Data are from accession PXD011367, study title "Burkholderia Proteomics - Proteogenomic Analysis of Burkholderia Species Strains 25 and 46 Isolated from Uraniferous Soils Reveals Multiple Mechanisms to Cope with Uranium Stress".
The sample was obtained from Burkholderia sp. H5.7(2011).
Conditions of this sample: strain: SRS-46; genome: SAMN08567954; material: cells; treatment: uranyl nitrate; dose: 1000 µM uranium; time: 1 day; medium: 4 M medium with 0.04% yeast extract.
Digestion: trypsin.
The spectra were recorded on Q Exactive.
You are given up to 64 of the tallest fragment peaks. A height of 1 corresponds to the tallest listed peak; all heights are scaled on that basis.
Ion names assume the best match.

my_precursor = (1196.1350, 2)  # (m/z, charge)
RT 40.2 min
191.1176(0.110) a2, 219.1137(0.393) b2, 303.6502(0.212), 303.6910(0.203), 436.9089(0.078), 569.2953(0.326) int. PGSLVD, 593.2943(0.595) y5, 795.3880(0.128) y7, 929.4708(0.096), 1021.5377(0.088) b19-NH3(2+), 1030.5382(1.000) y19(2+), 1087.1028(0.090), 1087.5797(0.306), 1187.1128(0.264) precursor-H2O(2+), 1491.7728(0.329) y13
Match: AFLPGSLVDTRPVKDTTPYEGK, low, 60%; else another sequence or form, low, 40%
Precursor neutral mass: 2390.255 Da